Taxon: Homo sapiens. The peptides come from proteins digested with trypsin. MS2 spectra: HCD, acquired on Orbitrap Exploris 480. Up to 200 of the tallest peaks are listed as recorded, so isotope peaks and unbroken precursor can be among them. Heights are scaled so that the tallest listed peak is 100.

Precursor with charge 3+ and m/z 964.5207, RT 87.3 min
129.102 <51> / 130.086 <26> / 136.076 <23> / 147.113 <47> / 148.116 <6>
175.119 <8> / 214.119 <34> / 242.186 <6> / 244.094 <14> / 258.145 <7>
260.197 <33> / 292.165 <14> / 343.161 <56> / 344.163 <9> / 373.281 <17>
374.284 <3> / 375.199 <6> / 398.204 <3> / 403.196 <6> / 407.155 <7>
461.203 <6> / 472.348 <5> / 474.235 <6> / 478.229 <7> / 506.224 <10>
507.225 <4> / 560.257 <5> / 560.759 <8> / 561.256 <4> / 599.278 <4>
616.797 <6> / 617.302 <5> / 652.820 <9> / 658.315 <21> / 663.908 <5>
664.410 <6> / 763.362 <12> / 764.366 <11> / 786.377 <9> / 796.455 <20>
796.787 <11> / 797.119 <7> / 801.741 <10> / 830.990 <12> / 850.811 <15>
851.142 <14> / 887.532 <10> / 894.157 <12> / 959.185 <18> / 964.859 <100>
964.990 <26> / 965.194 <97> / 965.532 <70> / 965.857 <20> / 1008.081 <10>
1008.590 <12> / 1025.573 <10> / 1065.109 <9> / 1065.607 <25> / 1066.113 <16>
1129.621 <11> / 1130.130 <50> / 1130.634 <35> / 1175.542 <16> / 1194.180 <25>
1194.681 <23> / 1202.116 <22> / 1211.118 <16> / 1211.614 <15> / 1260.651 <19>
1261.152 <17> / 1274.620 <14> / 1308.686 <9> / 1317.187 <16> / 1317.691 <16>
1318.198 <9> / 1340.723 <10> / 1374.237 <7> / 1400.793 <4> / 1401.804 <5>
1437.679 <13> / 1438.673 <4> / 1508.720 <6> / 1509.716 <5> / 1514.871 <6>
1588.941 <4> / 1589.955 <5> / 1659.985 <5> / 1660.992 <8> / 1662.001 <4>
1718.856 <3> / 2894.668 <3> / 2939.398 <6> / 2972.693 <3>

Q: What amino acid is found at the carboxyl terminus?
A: K (lysine).

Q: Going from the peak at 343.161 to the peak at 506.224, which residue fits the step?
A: Observed 163.063, residue mass 163.063, matched to tyrosine (Y).

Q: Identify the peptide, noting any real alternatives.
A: VNEYKENQNIAYVSLRPAQTTVLIK
Estimated confidence: highly likely

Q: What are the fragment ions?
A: b(3) = 343.161, y(1)-H2O = 129.102, y(1) = 147.113, b(2) = 214.119, y(2) = 260.197, y(1)-NH3 = 130.086, imm Y = 136.076, y(3) = 373.281, y(18)++ isotope = 1008.590, b(6) = 763.362, y(20)++ = 1129.621, b(6) isotope = 764.366, b(4) = 506.224, y(18)++ = 1008.081, y(19)++ = 1065.109, b(3) isotope = 344.163, y(15) isotope = 1660.992, internal NEY = 407.155, a(4) = 478.229, y(12)++ isotope = 664.410, y(1) isotope = 148.116, b(10)++ = 616.797, y(2)-H2O = 242.186, y(12)++ = 663.908, b(10)++ isotope = 617.302, y(4) = 472.348, b(9)++ = 560.257, y(15) = 1659.985, y(14) isotope = 1589.955, y(15) 2nd isotope = 1662.001, b(4) isotope = 507.225, y(14) = 1588.941, y(3) isotope = 374.284, internal PAQT = 398.204

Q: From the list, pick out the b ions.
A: b2, b3, b4, b6, b9 and b10.

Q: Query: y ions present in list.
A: y1, y2, y3, y4, y12, y14, y15, y18, y19 and y20.